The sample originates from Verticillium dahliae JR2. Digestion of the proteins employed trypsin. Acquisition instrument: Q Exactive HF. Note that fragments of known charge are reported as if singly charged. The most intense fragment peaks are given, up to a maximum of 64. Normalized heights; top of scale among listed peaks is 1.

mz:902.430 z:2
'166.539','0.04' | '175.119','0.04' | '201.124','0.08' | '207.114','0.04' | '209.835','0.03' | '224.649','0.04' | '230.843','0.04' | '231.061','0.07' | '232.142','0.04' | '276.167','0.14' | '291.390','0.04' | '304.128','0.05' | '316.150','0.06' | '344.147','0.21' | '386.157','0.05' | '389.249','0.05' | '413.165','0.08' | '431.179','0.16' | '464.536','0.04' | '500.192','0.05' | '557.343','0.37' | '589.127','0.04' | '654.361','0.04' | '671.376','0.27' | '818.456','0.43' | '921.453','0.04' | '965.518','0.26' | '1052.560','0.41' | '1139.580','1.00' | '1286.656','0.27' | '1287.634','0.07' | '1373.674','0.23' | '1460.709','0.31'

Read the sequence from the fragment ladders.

Precursor m/z 902.430 at 2+ works out to 1802.845 Da neutral mass.

Start at 19.018 (water plus a proton) and follow the y series from the C-terminus:
y1 175.119: +156.101 = R
y2 276.167: +101.048 = T
y3 389.249: +113.082 = L/I
y5 557.343: +168.094 = tentatively A + P, order unknown
y6 671.376: +114.033 = N
y7 818.456: +147.080 = F
y8 965.518: +147.062 = F
y9 1052.560: +87.042 = S
y10 1139.580: +87.020 = S
y11 1286.656: +147.076 = F
y12 1373.674: +87.018 = S
y13 1460.709: +87.035 = S
Step from the final y ion to the whole peptide (MH+): 343.14 = a gap, left open

Stepping through the b ions from the N-terminus, beginning from a proton (1.007):
b2 231.061: +230.054 = maybe D + D
b3 344.147: +113.086 = L/I
b4 431.179: +87.032 = S

The steps fix [230.054]LSSFSSFFN[168.094]LTR, where a mass stands for residues that they leave open. I and L are not distinguished.

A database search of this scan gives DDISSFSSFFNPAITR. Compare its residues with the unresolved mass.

230.054: DD, 230.054 by calculation
168.094: PA, 168.090 by calculation
The peptide's calculated mass is 1802.848 Da.

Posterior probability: 0.99
Annotation:
  175.119 y1
  201.124 int. IS
  231.061 b2
  276.167 y2
  316.150 a3
  344.147 b3
  389.249 y3
  413.165 b4-H2O
  431.179 b4
  500.192 b5-H2O
  557.343 y5
  654.361 y6-NH3
  671.376 y6
  818.456 y7
  965.518 y8
  1052.560 y9
  1139.580 y10
  1286.656 y11
  1373.674 y12
  1460.709 y13